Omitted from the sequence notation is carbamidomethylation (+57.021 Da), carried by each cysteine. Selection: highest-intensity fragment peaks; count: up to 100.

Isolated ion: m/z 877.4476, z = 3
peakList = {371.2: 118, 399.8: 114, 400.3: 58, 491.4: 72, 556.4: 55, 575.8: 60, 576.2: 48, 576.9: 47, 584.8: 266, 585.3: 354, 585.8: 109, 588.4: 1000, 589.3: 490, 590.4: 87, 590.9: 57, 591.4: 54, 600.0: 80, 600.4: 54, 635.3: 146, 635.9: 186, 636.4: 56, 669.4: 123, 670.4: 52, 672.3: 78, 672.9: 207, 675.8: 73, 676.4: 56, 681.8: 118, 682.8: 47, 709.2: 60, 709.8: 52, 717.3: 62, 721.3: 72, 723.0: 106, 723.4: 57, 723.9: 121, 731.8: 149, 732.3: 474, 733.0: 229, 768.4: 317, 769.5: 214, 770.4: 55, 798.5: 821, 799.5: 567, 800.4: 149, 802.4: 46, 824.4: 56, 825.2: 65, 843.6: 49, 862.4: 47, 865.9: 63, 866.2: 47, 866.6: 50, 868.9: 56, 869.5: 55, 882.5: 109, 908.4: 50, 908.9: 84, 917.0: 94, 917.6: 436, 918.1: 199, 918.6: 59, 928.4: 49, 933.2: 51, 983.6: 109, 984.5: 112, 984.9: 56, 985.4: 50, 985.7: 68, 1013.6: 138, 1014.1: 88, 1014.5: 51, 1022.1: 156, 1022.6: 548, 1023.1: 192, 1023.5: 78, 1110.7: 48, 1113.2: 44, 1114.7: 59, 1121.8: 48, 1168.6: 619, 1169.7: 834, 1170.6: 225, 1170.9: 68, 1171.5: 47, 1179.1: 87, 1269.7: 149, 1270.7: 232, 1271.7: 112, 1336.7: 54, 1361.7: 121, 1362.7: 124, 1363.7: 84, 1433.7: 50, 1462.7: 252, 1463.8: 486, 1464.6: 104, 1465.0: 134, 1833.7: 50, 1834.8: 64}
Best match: RGDNILVLTDTYTPSGEPLPTNTR
Chance of being right: 0.90
Error: -5.2 ppm
Intensity explained: 40%
Bonds covered: 10 of 23
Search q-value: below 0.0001
Source protein: Glutamine synthetase (AB1Y20_018970, A0AB34JR10)
Observed mass: 2629.321 Da
Peak labels:
* 491.4 = y4
* 588.4 = y5
* 798.5 = y7
* 399.8 = y7++
* 984.5 = y9
* 1168.6 = y11
* 585.3 = y11++
* 1269.7 = y12
* 635.3 = y12++
* 556.4 = b5
* 669.4 = b6
* 768.4 = b7
* 600.0 = b11++
* 1361.7 = b12
* 681.8 = b12++
* 1462.7 = b13
* 732.3 = b13++
* 917.0 = b17++
* 1022.1 = b19++
* 672.3 = b12-H2O++
* 723.0 = b13-H2O++
* 843.6 = b16-H2O++
* 589.3 = y5 M+1
* 670.4 = b6 M+1
* 1362.7 = b12 M+1

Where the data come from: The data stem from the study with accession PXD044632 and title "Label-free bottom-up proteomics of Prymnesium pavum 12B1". Source species: Prymnesium parvum. Experimental condition: strain: 12B1; material: lyophilized cell pellet; extract: tryptic peptides (urea/SDS lysate). The sample was digested using trypsin. Tandem mass spectra were obtained on Orbitrap Fusion by means of CID fragmentation. Fragment tolerance: 0.5 m/z.